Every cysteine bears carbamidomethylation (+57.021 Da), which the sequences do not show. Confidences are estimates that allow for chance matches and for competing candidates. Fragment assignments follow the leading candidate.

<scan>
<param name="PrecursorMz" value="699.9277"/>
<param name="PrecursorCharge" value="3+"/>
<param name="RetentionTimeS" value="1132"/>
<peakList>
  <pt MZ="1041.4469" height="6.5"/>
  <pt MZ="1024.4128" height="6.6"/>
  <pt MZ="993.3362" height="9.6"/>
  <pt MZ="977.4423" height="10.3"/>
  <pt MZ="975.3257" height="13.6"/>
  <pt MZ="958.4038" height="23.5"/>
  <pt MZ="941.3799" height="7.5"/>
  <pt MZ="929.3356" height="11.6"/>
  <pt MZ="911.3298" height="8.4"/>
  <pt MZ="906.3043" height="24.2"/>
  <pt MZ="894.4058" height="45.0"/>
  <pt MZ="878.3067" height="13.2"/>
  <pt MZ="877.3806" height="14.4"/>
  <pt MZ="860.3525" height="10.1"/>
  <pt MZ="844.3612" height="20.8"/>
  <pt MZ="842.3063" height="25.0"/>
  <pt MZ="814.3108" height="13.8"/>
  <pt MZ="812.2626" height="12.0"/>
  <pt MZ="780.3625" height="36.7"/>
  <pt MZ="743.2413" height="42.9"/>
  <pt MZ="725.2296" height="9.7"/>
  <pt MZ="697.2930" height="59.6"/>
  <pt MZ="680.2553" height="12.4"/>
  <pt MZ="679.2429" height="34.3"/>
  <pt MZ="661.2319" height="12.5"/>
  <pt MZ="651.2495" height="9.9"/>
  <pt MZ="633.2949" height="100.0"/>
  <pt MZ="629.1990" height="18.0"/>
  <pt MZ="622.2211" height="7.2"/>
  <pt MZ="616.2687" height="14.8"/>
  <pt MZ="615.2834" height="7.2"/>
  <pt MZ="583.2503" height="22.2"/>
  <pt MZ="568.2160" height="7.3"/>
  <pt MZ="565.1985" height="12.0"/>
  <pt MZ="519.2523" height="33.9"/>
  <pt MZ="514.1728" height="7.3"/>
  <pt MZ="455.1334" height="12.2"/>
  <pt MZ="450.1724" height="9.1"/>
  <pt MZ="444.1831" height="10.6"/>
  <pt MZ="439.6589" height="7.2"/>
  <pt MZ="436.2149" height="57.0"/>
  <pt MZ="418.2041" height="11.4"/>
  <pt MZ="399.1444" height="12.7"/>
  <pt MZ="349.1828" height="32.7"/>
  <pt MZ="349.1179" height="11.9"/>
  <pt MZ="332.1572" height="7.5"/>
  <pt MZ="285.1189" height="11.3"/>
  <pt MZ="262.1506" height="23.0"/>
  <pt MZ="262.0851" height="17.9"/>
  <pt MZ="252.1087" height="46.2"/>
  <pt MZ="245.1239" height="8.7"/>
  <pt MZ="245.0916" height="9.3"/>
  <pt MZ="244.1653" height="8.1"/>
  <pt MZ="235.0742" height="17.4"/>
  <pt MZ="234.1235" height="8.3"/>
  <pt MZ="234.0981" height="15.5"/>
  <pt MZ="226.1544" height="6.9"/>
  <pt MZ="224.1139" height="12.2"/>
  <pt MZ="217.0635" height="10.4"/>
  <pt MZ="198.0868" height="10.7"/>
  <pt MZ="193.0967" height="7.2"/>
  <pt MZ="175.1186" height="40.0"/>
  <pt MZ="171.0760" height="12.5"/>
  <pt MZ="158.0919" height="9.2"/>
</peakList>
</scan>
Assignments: {"175.12": "y1", "262.15": "y2", "349.18": "y3", "436.21": "y4", "860.35": "y7", "252.11": "b3", "399.14": "b4", "514.17": "b5", "629.20": "b6", "743.24": "b8", "906.30": "b9", "993.34": "b10", "158.09": "y1-NH3", "245.12": "y2-NH3", "332.16": "y3-NH3", "418.20": "y4-H2O", "234.10": "b3-H2O", "450.17": "b5-CH4SO", "565.20": "b6-CH4SO", "622.22": "b7-CH4SO", "679.24": "b8-CH4SO", "725.23": "b8-H2O", "842.31": "b9-CH4SO", "929.34": "b10-CH4SO", "975.33": "b10-H2O", "224.11": "a3", "878.31": "a9"}
Leading candidate: GGHM[+15.9949]DDGGYSMNFNM[+31.9898]SSSR
Match confidence: fair, 70%
Not ruled out: GGHM[+15.9949]DDGGYSM[+31.9898]NFNMSSSR [speculative, 15%]
Neutral mass: 2096.761 Da

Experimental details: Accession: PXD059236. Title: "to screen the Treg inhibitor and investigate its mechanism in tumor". The biological material was derived from Homo sapiens. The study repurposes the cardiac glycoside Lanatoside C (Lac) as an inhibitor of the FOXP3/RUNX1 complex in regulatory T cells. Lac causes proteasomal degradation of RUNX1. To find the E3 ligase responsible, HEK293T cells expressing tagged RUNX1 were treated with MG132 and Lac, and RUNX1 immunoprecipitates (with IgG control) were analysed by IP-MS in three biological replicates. Experimental condition: strain: HEK293T expressing RUNX1-Clu-Myc; genotype: overexpression of RUNX1-Clu-Myc; treatment: MG132 then Lanatoside C; dose: MG132 5 µM; time: MG132 1 h, then Lanatoside C 6 h. The peptides come from proteins digested with trypsin. Spectra were recorded on Orbitrap Fusion Lumos using HCD fragmentation.